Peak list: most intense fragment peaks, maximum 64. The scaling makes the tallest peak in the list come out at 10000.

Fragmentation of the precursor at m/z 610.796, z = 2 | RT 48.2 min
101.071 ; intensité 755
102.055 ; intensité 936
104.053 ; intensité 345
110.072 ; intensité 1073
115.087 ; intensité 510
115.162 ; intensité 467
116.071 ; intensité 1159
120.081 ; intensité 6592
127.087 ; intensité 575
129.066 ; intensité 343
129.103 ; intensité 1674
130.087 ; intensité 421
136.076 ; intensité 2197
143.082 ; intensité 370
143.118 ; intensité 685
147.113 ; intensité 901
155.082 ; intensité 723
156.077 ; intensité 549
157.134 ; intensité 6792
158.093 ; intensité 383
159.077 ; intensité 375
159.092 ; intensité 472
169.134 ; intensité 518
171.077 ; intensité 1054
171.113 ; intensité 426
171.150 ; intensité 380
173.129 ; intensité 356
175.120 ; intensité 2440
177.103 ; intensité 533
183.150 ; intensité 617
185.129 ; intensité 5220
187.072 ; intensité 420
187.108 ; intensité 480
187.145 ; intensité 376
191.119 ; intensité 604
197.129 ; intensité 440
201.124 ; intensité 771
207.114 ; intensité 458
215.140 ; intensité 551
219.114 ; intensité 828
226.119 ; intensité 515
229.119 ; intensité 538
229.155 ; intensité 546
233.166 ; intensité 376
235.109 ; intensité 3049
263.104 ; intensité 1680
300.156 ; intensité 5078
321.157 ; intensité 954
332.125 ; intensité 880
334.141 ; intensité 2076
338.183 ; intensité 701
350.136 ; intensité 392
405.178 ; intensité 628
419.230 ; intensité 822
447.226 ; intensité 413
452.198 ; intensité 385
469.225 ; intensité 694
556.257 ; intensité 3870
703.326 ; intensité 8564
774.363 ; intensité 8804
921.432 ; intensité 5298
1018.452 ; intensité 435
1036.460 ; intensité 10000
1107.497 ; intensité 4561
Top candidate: LADFAFSMYR
Match probability: 0.99
Monoisotopic mass: 1219.5696 Da | Specificity: one end was not made by the enzyme | Order taken from the database: none
Fragment assignments:
  1036.460 y8
  774.363 y6
  703.326 y5
  157.134 a2
  120.081 imm. F
  921.432 y7
  185.129 b2
  300.156 b3
  1107.497 y9
  556.257 y4
  235.109 internal FS
  175.120 y1
  136.076 imm. Y
  334.141 internal ADF
  263.104 internal DF
  321.157 y2-NH3
  219.114 internal FA
  419.230 a4
  338.183 y2
  469.225 y3
  405.178 internal ADFA
  191.119 internal FA-CO
  207.114 internal FS-CO
  1018.452 y8-H2O
  187.072 internal AD
  447.226 b4
  452.198 y3-NH3
  158.093 y1-NH3
  159.077 internal AD-CO
  104.053 imm. M

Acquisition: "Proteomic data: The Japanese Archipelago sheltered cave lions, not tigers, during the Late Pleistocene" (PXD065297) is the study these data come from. The sample: organism: Panthera tigris; material: bone; setting: modern museum specimen; extract: ammonium bicarbonate extraction, trypsin digestion. Enzyme: trypsin. Instrument: Orbitrap Exploris 480, HCD.